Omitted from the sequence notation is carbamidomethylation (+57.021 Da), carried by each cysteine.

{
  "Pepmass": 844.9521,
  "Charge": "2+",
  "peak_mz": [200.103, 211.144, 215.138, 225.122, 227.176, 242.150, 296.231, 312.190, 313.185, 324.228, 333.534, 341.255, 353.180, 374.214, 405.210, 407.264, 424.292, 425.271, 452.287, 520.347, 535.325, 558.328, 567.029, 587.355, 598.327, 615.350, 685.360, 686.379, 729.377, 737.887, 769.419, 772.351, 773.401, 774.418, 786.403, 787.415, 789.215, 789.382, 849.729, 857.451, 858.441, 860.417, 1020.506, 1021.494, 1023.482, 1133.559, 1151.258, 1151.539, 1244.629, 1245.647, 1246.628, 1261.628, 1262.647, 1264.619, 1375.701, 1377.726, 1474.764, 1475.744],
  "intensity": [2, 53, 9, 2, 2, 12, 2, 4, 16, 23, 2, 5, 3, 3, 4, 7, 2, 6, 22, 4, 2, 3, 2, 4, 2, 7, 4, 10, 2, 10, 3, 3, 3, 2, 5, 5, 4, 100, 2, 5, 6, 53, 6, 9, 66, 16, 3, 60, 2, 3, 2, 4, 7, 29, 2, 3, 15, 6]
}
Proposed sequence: TIPLLQYAPSSQNTR 0.99
Calculated mass: 1687.8893 Da
Share of listed intensity explained: 76%
Bonds covered: 7 of 14
Protein: Phycobilisome rod-core linker polypeptide CpcG (cpcG, Q05238)
Location: 2-16
Precursor neutral mass: 1687.890 Da
Order not fixed by the main ion series: T1-I2, P9-R15
Assigned peaks:
789.382 y7+
1023.482 y9+
1151.539 y10+
211.144 internal IP
860.417 y8+
1264.619 y11+
324.228 internal IPL
452.287 internal PLLQ
1474.764 y13+
242.150 internal LQ
737.887 y13++
215.138 b2+
615.350 internal PLLQY
407.264 b4-H2O+
425.271 b4+
520.347 b5-H2O+
312.190 b3+
405.210 internal LQY
1377.726 y12+
772.351 y7-NH3+
227.176 internal LL
1246.628 y11-H2O+
729.377 y13-NH3++

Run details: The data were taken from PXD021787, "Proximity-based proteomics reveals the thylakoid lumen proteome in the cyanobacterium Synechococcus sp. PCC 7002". The study covers Synechococcus sp. and Picosynechococcus sp. PCC 7002. The sample was digested using trypsin. The mass spectrometer was Q Exactive HF-X. These are deconvoluted peaks, so an ion of higher charge, the precursor included, can appear at its 1+ m/z.